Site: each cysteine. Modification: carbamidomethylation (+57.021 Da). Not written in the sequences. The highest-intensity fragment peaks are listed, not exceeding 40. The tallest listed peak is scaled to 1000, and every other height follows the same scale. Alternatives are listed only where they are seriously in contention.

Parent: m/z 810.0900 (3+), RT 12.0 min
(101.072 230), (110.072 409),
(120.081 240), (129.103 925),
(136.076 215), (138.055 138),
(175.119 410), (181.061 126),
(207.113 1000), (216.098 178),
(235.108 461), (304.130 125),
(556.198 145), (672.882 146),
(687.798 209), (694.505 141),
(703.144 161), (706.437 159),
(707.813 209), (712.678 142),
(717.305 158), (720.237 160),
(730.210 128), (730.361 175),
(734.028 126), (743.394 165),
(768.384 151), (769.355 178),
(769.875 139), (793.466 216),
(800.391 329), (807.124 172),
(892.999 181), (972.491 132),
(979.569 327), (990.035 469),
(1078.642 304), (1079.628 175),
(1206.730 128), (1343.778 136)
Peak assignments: 175.119: y1 +R | 706.437: y6 | 793.466: y7 +S | 979.569: y9 +SV | 1078.642: y10 +V | 1206.730: y11 +K | 1343.778: y12 +H | 990.035: y19^2+ | 235.108: b2 +SF | 304.130: b3-18 | 207.113: a2 | 216.098: SQ internal | 101.072: immonium Q | 110.072: immonium H | 120.081: immonium F
Sequences that fit:
  SFSQPEAGGSHHKVSVSPVVHVR [90%]
Modifications: none | Chemical formula: C106H166N34O32 | Mass error: +3.1 ppm | Cleavages seen: 9 of 22 | Protein: Heterogeneous nuclear ribonucleoprotein L-like (HNRNPLL, Q8WVV9) | Measured neutral mass: 2427.248 Da

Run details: This sample is of Homo sapiens origin. Sample details: material: peripheral blood mononuclear cells; treatment: inflammatory stimulation plus dexamethasone; extract: nuclear proteins; method: Q Exactive LC-MS/MS. The protease here was trypsin. Ion dissociation was performed by HCD.